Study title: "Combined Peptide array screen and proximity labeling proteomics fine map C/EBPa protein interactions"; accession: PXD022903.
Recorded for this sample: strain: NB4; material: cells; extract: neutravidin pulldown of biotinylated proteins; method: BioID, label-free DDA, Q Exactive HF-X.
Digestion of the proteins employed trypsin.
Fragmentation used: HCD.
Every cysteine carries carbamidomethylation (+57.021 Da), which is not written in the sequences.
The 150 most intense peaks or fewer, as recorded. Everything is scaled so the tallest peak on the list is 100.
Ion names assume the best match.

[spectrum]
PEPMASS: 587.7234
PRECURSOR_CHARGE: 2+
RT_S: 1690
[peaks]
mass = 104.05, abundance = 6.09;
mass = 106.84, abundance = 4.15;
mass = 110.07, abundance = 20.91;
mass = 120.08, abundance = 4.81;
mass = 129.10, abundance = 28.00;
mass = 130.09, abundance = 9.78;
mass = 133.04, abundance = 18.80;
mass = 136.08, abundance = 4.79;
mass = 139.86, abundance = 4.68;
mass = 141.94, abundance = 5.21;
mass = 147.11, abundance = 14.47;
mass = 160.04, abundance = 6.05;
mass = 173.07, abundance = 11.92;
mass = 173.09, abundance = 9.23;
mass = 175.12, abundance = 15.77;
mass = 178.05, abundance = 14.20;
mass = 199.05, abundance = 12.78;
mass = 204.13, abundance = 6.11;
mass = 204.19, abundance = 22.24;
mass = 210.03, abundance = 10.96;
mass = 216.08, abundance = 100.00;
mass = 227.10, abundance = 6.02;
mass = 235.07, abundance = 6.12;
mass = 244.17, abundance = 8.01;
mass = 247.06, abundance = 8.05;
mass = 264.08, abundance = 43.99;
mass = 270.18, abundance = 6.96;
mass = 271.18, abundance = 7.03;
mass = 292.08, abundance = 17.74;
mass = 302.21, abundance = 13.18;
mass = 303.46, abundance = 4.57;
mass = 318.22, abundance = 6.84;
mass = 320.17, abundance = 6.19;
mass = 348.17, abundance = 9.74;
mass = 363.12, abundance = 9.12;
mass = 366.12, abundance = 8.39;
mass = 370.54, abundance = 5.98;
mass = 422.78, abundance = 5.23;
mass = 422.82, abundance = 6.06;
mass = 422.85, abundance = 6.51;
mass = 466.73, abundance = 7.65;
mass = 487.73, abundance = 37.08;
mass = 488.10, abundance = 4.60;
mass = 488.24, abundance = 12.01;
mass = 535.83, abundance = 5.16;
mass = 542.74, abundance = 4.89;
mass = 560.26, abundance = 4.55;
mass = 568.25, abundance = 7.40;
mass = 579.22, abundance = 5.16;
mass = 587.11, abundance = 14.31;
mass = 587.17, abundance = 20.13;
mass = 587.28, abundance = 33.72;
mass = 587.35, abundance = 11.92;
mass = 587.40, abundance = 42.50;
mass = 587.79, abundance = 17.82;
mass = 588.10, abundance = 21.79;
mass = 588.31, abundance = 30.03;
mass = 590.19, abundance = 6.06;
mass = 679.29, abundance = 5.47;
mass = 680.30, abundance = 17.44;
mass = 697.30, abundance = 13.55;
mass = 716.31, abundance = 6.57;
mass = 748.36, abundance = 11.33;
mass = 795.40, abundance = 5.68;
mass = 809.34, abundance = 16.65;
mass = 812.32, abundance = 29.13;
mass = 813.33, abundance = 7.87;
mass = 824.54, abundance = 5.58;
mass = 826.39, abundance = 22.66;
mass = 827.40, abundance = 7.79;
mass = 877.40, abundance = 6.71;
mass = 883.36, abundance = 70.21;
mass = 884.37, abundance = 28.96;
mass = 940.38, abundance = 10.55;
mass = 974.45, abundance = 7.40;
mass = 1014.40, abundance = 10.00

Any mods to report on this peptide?
No modifications to list.

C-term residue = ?
K, that is, lysine.

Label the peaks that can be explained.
{"147.11": "y1+", "568.25": "y4+", "697.30": "y5+", "812.32": "y6+", "883.36": "y7+", "1014.40": "y8+", "292.08": "b2+", "363.12": "b3+", "129.10": "y1-H2O+", "130.09": "y1-NH3+", "679.29": "y5-H2O+", "133.04": "a1+", "264.08": "a2+", "104.05": "immonium M", "120.08": "immonium F", "813.33": "y6+ isotope", "884.37": "y7+ isotope"}

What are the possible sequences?
1. CMADENCFK [99%]